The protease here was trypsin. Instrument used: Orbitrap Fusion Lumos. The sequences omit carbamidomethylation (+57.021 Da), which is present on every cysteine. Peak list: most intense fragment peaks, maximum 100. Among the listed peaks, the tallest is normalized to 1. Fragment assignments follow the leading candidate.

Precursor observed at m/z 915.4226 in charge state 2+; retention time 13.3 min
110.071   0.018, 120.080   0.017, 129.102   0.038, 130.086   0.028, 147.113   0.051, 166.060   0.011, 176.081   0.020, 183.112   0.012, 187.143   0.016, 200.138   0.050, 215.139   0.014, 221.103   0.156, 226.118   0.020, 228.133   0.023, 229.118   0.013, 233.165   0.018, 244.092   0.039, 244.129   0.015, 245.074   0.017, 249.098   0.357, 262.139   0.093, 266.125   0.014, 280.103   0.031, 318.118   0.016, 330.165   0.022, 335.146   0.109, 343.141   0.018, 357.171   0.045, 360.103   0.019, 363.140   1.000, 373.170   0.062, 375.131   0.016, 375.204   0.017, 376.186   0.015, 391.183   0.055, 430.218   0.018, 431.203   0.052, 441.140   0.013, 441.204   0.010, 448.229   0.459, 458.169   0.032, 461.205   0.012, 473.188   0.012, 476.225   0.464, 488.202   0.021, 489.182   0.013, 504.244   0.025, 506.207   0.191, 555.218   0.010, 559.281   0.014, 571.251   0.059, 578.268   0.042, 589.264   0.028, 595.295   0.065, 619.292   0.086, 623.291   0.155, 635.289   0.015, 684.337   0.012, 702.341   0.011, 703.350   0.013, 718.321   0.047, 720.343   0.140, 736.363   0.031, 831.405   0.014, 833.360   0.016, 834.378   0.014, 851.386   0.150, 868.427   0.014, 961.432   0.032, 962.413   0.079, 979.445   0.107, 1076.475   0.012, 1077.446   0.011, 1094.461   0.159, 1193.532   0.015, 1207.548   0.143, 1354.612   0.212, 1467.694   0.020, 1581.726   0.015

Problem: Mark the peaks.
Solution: 110.071 immonium H | 120.080 immonium F | 129.102 y1-H2O | 130.086 y1-NH3 | 147.113 y1 | 187.143 internal TI-CO | 200.138 internal NI-CO | 215.139 internal TI | 221.103 a2 | 228.133 internal NI | 229.118 internal LD | 244.092 internal DQ | 244.129 y2-H2O | 245.074 internal DE | 249.098 b2 | 262.139 y2 | 330.165 internal TID | 335.146 a3 | 360.103 internal DED | 363.140 b3 | 373.170 y3-H2O | 375.131 internal DQM | 375.204 internal NIF | 376.186 internal FLD | 391.183 y3 | 448.229 a4 | 461.205 internal MTID | 473.188 internal IDED | 476.225 b4 | 488.202 y4-H2O | 489.182 y4-NH3 | 504.244 internal FLDQ | 506.207 y4 | 595.295 a5 | 619.292 y5 | 623.291 b5 | 720.343 y6 | 833.360 y7-H2O | 834.378 b7-NH3 | 851.386 y7 | 961.432 y8-H2O | 962.413 y8-NH3 | 1077.446 y9-NH3 | 1094.461 y9 | 1193.532 b10-H2O | 1207.548 y10 | 1354.612 y11 | 1467.694 y12 | 1581.726 y13

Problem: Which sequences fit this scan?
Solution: [Gln->pyro-Glu]-QHNIFLDQMTIDEDK, probability 99%

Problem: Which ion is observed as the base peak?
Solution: m/z 363.140 is due to b3, that is, the first 3 residues (QHN), charge 1+.

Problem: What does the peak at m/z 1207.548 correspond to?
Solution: m/z 1207.548: y10, the last 10 residues (LDQMTIDEDK), charge 1+.

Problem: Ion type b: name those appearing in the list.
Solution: b2, b3, b4 and b5.

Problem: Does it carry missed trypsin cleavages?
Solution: It has none.